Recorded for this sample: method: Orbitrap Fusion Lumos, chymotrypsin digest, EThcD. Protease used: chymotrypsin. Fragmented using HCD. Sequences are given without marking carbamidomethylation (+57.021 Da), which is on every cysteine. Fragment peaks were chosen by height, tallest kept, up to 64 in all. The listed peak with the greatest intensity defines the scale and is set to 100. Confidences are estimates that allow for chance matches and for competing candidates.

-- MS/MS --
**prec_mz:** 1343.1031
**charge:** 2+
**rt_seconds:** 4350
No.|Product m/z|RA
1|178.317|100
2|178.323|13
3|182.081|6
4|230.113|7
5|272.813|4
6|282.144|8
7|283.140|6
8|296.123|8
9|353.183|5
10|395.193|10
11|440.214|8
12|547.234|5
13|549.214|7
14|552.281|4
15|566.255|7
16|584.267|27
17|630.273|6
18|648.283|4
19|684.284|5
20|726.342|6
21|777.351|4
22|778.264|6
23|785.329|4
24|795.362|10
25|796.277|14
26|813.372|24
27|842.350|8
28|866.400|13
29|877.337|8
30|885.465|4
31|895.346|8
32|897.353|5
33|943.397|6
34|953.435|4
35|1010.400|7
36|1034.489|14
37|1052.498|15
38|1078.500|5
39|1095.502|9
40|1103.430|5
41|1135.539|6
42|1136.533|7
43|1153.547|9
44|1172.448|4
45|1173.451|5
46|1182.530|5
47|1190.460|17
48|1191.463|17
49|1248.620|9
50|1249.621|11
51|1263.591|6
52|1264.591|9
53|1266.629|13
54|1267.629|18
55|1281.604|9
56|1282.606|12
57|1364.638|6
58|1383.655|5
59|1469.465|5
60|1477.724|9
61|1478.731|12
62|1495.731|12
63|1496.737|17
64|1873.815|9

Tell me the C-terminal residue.
Y = tyrosine.

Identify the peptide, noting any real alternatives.
- TQPPSASGSPGQSVTISCTGTSSDVGGY	0.99

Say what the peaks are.
182.081 is y1 | 296.123 is y3 | 395.193 is y4 | 684.284 is y7 | 785.329 is y8 | 842.350 is y9 | 943.397 is y10 | 1103.430 is y11 | 1190.460 is y12 | 230.113 is b2 | 726.342 is b8 | 813.372 is b9 | 1095.502 is b12 | 1182.530 is b13 | 1281.604 is b14 | 1495.731 is b16 | 1172.448 is y12-H2O | 795.362 is b9-H2O | 1263.591 is b14-H2O | 1364.638 is b15-H2O | 1477.724 is b16-H2O | 282.144 is PPS internal | 283.140 is PGQ internal | 353.183 is PPSA internal | 440.214 is PPSAS internal | 1173.451 is y12-H2O M+1 | 1191.463 is y12 M+1 | 1264.591 is b14-H2O M+1 | 1282.606 is b14 M+1 | 1478.731 is b16-H2O M+1 | 1496.737 is b16 M+1

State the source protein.
Immunoglobulin lambda variable 2-8 (IGLV2-8, P01709), residues 24 to 51.

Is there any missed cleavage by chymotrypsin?
It has none.